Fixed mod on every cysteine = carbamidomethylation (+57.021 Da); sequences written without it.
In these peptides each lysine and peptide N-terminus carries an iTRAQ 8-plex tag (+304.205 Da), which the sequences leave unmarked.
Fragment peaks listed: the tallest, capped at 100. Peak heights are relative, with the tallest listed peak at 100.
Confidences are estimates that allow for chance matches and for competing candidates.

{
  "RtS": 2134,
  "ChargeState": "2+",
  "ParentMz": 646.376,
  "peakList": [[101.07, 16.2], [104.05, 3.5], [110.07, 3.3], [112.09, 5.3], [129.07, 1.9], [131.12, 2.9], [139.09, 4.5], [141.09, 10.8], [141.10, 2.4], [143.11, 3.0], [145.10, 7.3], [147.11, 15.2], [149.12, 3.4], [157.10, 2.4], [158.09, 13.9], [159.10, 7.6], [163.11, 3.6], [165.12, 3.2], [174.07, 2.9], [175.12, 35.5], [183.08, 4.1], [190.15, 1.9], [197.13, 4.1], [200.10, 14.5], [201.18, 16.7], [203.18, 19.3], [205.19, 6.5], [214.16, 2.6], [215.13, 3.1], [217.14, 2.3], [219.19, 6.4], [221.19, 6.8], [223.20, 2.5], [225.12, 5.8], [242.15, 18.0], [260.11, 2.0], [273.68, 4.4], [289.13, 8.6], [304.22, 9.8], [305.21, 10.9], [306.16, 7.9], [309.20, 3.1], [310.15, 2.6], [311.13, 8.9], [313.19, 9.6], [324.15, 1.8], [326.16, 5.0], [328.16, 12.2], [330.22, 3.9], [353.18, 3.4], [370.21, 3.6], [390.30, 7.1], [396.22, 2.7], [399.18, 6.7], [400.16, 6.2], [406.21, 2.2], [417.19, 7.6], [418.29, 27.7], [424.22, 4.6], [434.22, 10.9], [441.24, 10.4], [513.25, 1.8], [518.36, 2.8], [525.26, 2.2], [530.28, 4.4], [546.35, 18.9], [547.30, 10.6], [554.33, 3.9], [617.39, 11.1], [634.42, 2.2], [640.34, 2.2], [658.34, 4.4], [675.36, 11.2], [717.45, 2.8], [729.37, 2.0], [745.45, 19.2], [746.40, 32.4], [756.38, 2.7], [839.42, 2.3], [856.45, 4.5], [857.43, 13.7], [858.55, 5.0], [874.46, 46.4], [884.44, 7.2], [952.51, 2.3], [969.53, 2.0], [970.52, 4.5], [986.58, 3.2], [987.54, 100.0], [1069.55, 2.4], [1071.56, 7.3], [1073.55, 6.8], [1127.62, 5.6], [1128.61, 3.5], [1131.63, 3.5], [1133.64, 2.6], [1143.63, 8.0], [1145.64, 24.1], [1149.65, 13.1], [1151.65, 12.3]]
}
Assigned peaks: 101.07 immonium Q, 104.05 immonium M, 112.09 immonium R-NH3, 158.09 y1-NH3, 175.12 y1, 289.13 y2-NH3, 306.16 y2, 313.19 int AQI, 328.16 int QAQ, 370.21 int QIQ, 390.30 a1, 417.19 y3-NH3, 418.29 b1, 434.22 y3, 441.24 int QAQI, 518.36 a2, 530.28 y4-NH3, 546.35 b2, 547.30 y4, 617.39 b3, 658.34 y5-NH3, 675.36 y5, 729.37 y6-NH3, 745.45 b4, 746.40 y6, 857.43 y7-NH3, 858.55 b5, 874.46 y7, 986.58 b6
ID: LQAQIQMR
Probability: 0.99
Theoretical neutral mass: 1290.7385 Da; Share of listed intensity explained: 42%; Bond coverage: 7 of 7; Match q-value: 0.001; Measured neutral mass: 1290.737 Da; Order not fixed by the main ion series: none

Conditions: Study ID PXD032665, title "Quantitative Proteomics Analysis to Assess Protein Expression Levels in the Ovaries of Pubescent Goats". Sample origin: Capra hircus. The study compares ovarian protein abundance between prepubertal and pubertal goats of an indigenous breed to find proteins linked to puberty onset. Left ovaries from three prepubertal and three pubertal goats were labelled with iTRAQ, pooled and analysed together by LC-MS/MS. Sample details: strain: Anhui white goat; material: ovary; itraq mix: prepubertal and pubertal ovaries. Enzymatic digestion was performed using trypsin. MS instrument: Q Exactive HF.